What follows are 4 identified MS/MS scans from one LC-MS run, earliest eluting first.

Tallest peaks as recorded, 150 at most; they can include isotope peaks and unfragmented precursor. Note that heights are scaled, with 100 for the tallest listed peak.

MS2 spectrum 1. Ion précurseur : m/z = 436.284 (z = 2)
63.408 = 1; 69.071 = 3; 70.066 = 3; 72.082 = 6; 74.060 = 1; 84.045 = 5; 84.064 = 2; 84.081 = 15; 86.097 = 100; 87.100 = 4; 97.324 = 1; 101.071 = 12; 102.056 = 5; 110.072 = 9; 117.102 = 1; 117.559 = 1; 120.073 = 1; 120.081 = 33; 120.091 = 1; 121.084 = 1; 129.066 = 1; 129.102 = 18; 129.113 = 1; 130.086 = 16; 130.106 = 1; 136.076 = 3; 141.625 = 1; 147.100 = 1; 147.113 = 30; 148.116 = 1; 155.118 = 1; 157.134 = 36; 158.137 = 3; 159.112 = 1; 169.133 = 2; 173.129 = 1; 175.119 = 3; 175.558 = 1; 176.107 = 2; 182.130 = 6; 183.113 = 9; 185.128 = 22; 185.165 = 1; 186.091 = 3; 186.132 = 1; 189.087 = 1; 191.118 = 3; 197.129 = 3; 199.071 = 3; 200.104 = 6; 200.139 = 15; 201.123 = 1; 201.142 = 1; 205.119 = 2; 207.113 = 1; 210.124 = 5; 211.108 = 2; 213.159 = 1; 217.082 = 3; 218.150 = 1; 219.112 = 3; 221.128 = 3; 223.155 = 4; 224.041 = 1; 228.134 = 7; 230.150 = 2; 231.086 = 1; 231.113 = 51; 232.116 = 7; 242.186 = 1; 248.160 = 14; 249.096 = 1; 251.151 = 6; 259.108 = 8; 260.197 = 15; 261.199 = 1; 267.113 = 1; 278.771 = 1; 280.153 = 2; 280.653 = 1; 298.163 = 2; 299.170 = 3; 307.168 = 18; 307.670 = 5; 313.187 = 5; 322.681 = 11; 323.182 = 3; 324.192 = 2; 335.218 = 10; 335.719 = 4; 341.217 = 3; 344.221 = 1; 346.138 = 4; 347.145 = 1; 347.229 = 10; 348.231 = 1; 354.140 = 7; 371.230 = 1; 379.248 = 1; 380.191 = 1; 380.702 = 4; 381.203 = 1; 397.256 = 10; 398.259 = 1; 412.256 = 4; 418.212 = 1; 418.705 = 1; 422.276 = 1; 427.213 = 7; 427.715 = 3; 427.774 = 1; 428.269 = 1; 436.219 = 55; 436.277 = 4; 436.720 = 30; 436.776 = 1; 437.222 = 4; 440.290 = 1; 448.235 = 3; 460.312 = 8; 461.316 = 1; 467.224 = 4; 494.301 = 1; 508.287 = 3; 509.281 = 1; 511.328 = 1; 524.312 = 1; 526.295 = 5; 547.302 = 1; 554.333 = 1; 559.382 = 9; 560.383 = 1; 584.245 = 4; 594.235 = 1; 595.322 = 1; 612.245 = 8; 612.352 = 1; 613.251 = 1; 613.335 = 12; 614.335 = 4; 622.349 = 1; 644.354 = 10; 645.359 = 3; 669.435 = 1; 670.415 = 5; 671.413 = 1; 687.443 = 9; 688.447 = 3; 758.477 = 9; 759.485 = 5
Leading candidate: IAQVLVTK [high]
Elemental formula: C40H74N10O11
Cleavages seen: 7 of 7
Residues the ladder does not order: none
Interpreted peaks: imm L/I (86.097); a2 (157.134); y1 (147.113); b2 (185.128); y1-H2O (129.102); y1-NH3 (130.086); int(QV-CO) (200.139); imm K-NH3 (84.081); y2 (248.160); imm Q (101.071); y6-H2O^2+ (335.218); y3 (347.229); y7 (758.477); y5 (559.382); y6 (687.443); int(VT-H2O) (183.113); y4 (460.312); int(QV) (228.134); imm V (72.082); int(AQ) (200.104); b3 (313.187); y6-NH3 (670.415); imm Q-NH3 (84.045); y7 iso1 (759.485); b4 (412.256); imm L/I iso1 (87.100); y6-H2O^2+ iso1 (335.719); a2 iso1 (158.137); int(QVL) (341.217); int(AQV) (299.170); y6 iso1 (688.447); y2-H2O (230.150); y4 iso1 (461.316); int(VL) (213.159); y1 iso1 (148.116); y6-NH3 iso1 (671.413); prec-NH3^2+ (427.774); b2 iso1 (186.132); int(VT-CO) (173.129); int(VL-CO) (185.165); y3 iso1 (348.231); y5 iso1 (560.383); y6-H2O (669.435); int(VT) (201.123); y6^2+ (344.221); y1-H2O iso1 (130.106); int(QV-CO) iso1 (201.142); int(QVLV) (440.290); y7-NH3^2+ (371.230); imm T (74.060)

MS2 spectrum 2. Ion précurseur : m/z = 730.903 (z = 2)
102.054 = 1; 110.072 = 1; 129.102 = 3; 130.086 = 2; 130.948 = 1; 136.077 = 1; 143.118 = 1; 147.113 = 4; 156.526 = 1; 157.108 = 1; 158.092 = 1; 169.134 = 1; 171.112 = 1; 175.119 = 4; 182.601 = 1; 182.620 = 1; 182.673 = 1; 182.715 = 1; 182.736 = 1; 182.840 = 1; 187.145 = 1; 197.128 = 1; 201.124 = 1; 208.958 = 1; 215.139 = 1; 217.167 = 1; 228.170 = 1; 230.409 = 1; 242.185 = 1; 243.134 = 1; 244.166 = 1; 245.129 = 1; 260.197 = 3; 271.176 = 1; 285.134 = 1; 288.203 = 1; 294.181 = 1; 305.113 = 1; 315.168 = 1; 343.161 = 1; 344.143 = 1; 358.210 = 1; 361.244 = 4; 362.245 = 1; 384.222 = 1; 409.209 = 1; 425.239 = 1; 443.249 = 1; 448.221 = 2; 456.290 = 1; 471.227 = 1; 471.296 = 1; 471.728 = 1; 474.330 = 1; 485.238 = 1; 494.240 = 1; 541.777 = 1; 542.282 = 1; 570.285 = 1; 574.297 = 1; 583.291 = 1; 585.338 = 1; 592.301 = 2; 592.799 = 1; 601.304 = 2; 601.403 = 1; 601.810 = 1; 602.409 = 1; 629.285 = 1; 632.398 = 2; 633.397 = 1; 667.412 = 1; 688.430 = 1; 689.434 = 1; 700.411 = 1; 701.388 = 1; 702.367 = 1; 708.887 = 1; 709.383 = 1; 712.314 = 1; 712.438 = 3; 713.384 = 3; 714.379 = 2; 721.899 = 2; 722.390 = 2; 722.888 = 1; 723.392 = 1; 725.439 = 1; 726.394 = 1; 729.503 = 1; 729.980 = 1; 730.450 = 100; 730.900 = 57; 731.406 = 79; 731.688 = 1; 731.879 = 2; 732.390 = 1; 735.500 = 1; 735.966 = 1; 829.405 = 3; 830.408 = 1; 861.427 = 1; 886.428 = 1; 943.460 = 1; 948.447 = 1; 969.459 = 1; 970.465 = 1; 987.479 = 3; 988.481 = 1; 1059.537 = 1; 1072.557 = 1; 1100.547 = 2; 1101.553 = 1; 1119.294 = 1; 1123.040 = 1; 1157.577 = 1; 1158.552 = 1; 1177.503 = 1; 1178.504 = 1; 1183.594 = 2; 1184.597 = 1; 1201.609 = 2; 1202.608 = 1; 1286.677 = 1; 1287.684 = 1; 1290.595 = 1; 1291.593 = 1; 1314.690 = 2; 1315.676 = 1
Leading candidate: RVTVEEDGTITIK [high]
Elemental formula: C62H109N17O23
Cleavages seen: 9 of 12
Residues the ladder does not order: R1-V4
Interpreted peaks: prec^2+ iso1 (731.406); prec^2+ (730.900); y1 (147.113); y3 (361.244); y1-H2O (129.102); y2 (260.197); b9 (987.479); b7 (829.405); prec-NH3^2+ (722.390); b11 (1201.609); prec-H2O^2+ (721.899); b11^2+ (601.304); b6 (714.379); b11-H2O (1183.594); b11-H2O^2+ (592.301); y6 (632.398); y1-NH3 (130.086); b12 (1314.690); b11 iso1 (1202.608); b9^2+ (494.240); b10-H2O^2+ (541.777); b9 iso1 (988.481); prec-NH3^2+ iso1 (722.888); int(VT) (201.124); b8 (886.428); b7 iso1 (830.408); y12-H2O (1286.677); b9-H2O^2+ (485.238); b11^2+ iso1 (601.810); b9-H2O (969.459); int(TI-CO) (187.145); b11-H2O iso1 (1184.597); int(TI) (215.139); b5 (585.338); b11-H2O^2+ iso1 (592.799); b9-H2O iso1 (970.465); y2-H2O (242.185); prec-NH3^2+ iso2 (723.392); y12-H2O iso1 (1287.684); int(TI-H2O) (197.128); y4 (474.330); y3 iso1 (362.245); y6 iso1 (633.397); b10-H2O^2+ iso1 (542.282); imm E (102.054); b4 (456.290)

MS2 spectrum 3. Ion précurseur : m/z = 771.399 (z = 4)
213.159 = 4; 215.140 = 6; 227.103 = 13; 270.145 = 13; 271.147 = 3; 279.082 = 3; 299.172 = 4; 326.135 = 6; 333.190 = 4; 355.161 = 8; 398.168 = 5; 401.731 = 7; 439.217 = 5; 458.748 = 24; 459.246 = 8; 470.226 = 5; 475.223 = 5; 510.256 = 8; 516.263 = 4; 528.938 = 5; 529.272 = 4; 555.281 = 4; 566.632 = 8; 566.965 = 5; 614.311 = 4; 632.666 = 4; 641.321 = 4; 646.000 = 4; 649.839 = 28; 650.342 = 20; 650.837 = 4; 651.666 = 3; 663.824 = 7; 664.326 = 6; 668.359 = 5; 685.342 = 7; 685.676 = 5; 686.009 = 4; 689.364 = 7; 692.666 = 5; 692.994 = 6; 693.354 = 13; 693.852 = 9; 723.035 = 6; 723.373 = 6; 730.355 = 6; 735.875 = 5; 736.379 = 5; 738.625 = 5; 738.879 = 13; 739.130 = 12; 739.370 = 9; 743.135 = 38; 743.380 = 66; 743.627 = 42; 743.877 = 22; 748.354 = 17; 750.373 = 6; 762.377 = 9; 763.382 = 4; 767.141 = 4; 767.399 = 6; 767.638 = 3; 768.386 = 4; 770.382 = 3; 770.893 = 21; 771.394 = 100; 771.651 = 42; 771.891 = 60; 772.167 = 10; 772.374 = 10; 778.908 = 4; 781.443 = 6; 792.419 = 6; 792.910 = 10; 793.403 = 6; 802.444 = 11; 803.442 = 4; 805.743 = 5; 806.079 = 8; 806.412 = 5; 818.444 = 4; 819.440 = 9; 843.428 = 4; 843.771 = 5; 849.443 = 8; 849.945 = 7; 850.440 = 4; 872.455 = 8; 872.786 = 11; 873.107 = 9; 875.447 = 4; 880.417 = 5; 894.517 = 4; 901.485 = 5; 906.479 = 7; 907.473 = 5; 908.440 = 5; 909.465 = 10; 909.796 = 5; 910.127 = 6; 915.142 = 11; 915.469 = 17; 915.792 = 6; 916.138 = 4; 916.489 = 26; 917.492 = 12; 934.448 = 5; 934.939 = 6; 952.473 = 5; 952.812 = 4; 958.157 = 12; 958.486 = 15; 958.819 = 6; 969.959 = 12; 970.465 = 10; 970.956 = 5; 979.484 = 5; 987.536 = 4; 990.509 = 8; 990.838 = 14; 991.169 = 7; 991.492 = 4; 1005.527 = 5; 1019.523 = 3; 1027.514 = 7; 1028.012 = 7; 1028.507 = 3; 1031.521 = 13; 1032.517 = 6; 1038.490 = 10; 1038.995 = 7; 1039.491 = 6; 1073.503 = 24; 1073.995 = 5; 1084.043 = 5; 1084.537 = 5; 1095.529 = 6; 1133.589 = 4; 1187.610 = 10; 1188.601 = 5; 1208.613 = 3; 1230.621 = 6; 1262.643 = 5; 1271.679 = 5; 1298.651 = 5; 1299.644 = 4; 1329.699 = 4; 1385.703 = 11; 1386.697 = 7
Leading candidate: IPEQSIILLHAC(cam)AHNPTGVDPTKEQWK [high]
Elemental formula: C137H216N38O41S
Cleavages seen: 20 of 26
Residues the ladder does not order: C12-H14, P16-T17, T22-Q25
Interpreted peaks: prec^4+ (771.394); prec^4+ iso1 (771.651); y7 (916.489); y7^2+ (458.748); y24^3+ iso1 (915.469); y25^3+ iso1 (958.486); y26^3+ iso1 (990.838); y8 (1031.521); y12^2+ (693.354); y25^3+ (958.157); y17^2+ (969.959); y7 iso1 (917.492); y23^3+ iso1 (872.786); y24^3+ (915.142); y12 (1385.703); y18^2+ (1038.490); y17^2+ iso1 (970.465); y10 (1187.610); y12^2+ iso1 (693.852); y6 (819.440); y21^3+ iso1 (806.079); y26^3+ (990.509); int(PEQ) (355.161); y23^3+ (872.455); y7^2+ iso1 (459.246); b15^3+ (566.632); b15^2+ (849.443); y18^2+ iso1 (1038.995); y12 iso1 (1386.697); b15^2+ iso1 (849.945); y26^3+ iso2 (991.169); b20^3+ (723.035); b20^3+ iso1 (723.373); y25^3+ iso2 (958.819); prec-NH3^4+ iso1 (767.399); y8 iso1 (1032.517); y13^2+ (750.373); b7 (781.443); b14^2+ (792.419); y18^2+ iso2 (1039.491); y19^3+ (730.355); b6 (668.359); int(PTGVD) (470.226); y21^3+ (805.743); b15^3+ iso1 (566.965); b20^2+ (1084.043); y21^3+ iso2 (806.412); y18^3+ (692.666); y16^2+ (934.448); b26^3+ (979.484); b20^2+ iso1 (1084.537); y2 (333.190); b8 (894.517); b5 (555.281); y8^2+ (516.263); y22^3+ (843.428); prec-NH3^4+ (767.141); b15^2+ iso2 (850.440); b17^3+ (632.666); b18^3+ (651.666); int(PTKEQW) (770.382)

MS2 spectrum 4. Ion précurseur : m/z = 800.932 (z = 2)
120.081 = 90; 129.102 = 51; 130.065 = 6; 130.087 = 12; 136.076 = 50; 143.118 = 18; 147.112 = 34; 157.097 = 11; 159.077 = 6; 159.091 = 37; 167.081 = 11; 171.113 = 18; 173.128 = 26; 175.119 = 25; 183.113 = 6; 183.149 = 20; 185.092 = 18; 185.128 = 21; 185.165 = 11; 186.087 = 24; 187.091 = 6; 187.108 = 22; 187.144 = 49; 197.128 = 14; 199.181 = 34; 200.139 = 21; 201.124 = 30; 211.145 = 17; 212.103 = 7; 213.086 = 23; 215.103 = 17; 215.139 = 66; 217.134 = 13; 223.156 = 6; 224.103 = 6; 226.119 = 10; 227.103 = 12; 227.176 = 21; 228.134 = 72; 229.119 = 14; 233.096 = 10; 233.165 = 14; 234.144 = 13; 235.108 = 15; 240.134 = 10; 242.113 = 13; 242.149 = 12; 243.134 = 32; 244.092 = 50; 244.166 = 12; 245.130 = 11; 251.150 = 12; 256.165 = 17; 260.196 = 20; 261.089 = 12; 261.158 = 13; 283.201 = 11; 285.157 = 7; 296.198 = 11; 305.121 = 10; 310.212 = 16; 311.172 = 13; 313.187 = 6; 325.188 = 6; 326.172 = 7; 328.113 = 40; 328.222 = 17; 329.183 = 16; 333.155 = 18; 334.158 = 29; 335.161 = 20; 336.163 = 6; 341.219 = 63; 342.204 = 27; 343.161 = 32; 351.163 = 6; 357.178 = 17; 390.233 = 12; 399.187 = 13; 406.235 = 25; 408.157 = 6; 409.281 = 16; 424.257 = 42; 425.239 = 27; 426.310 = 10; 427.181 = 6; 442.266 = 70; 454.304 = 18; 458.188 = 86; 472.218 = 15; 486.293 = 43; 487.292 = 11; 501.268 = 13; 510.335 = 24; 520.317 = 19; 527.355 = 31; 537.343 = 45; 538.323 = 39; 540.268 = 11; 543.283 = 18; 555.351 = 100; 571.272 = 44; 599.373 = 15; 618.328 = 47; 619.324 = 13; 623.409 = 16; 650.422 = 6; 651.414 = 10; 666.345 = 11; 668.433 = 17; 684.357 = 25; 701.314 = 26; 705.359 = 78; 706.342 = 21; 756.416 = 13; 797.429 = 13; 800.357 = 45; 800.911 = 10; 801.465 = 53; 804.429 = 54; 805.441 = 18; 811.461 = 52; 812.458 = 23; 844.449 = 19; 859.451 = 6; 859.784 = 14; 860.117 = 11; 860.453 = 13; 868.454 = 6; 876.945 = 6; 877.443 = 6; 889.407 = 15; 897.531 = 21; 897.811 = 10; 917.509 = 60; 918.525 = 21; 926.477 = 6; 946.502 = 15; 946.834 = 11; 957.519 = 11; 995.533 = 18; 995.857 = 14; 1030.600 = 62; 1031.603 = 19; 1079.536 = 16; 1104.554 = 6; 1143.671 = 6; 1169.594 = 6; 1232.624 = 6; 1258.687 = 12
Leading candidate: DVQDIILVSPMGVSK [high]
Elemental formula: C70H121N17O23S
Cleavages seen: 11 of 14
Residues the ladder does not order: D1-V2, P10-M11, G12-V13
Interpreted peaks: b4 (458.188); y7 (705.359); y10 (1030.600); y9 (917.509); y8 (804.429); y1-H2O (129.102); y6 (618.328); b5 (571.272); y1 (147.112); b3 (343.161); int(DII) (342.204); b6 (684.357); a2 (187.108); y10 iso1 (1031.603); b2 (215.103); int(QDI) (357.178); y2 (234.144); b7 (797.429); y4 (390.233); y1-NH3 (130.087); b6-H2O (666.345); y11 (1143.671)

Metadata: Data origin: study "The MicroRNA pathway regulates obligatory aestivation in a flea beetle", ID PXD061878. The sample is from Psylliodes chrysocephalus. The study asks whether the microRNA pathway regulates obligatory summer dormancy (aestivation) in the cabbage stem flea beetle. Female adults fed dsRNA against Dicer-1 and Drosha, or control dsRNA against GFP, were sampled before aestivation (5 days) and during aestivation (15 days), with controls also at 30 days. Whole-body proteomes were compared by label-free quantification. Recorded for this sample: material: whole body, adult females (pool of 4). Peptides were produced with trypsin as the protease. Acquisition details: instrument Q Exactive, fragmentation HCD.